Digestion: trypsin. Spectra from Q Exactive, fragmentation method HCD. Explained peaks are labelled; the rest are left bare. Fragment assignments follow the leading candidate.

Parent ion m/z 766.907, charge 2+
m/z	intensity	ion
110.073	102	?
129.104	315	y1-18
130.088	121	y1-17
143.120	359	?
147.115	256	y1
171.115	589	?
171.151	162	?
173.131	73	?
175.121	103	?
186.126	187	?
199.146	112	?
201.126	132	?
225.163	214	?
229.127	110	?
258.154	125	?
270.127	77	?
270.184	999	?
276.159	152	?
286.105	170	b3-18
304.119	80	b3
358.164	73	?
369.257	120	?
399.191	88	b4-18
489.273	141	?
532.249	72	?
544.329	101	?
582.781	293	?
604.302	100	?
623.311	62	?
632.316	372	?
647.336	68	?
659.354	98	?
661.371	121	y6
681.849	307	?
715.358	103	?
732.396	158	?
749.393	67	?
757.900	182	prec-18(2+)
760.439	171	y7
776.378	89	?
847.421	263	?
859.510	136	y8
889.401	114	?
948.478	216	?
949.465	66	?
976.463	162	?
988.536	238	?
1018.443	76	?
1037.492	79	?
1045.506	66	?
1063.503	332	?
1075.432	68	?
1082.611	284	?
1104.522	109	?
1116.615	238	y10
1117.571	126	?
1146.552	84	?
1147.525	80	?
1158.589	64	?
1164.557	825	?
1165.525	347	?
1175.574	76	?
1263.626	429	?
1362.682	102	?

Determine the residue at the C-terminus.
It is lysine (K).

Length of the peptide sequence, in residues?
14 residues in total.

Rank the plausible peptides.
DTSIQEVVSRPSSK (confidence 99%)

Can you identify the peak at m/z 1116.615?
m/z 1116.615, ion y10, the last 10 residues (QEVVSRPSSK), charge 1+.

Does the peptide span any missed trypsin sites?
No missed sites.